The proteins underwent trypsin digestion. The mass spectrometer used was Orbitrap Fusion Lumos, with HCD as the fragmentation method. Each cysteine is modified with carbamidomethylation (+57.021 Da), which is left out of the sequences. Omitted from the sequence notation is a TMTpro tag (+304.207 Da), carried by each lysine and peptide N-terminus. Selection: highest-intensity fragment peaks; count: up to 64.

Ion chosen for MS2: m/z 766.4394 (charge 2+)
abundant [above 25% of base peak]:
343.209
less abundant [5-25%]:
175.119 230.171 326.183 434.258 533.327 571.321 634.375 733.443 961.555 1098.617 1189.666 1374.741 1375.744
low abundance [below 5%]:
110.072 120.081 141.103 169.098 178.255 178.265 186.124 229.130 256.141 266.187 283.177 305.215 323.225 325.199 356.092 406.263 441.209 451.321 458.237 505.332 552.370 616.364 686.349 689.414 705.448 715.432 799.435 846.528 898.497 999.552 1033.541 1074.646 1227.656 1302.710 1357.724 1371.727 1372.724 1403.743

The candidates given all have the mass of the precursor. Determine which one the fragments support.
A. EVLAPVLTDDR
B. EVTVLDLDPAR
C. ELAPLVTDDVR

Best fit: B

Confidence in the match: 0.99
Fragment annotation: 175.119 -> y1 | 343.209 -> y3 | 458.237 -> y4 | 571.321 -> y5 | 686.349 -> y6 | 799.435 -> y7 | 898.497 -> y8 | 999.552 -> y9 | 1098.617 -> y10 | 434.258 -> b1 | 533.327 -> b2 | 634.375 -> b3 | 733.443 -> b4 | 846.528 -> b5 | 961.555 -> b6 | 1074.646 -> b7 | 1189.666 -> b8 | 229.130 -> y2-NH3 | 325.199 -> y3-H2O | 326.183 -> y3-NH3 | 441.209 -> y4-NH3 | 616.364 -> b3-H2O | 715.432 -> b4-H2O | 406.263 -> a1 | 505.332 -> a2 | 705.448 -> a4 | 141.103 -> int(PA-CO) | 169.098 -> int(PA) | 305.215 -> intact tag